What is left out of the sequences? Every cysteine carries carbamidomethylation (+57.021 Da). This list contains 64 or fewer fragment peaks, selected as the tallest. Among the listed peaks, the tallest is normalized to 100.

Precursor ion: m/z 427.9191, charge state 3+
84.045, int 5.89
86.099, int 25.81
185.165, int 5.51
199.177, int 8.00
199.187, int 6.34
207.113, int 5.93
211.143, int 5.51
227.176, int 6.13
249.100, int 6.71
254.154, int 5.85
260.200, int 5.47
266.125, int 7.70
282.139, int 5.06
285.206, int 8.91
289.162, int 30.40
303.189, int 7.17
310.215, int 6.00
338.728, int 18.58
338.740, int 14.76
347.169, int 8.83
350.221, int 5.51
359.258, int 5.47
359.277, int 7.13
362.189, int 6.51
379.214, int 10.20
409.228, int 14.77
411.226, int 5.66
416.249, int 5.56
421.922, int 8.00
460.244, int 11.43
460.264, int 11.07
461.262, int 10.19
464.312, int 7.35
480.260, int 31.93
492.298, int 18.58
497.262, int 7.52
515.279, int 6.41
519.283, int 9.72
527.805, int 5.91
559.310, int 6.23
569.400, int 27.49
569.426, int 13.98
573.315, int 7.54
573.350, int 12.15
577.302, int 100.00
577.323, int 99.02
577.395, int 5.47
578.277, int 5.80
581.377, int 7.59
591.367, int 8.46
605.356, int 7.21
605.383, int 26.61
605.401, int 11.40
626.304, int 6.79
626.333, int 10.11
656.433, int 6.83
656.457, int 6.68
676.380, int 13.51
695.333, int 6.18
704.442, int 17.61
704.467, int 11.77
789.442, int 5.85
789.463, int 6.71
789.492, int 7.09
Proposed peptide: LPEASQSPLVLK, moderate
Neutral mass: 1280.735 Da
Interpreted peaks: 260.200: y2, 359.258: y3, 569.400: y5, 285.206: y5++, 656.433: y6, 211.143: b2, 411.226: b4, 626.304: b6, 695.333: b7-H2O, 421.922: p-H2O+++, 84.045: imm E-H2O, 86.099: imm L/I

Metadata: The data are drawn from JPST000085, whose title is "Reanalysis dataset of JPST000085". This sample is of Homo sapiens origin. The sample: strain: 585A1 induced pluripotent stem cell line; material: cells. Protease for the digest: trypsin. Spectra from TripleTOF 5600.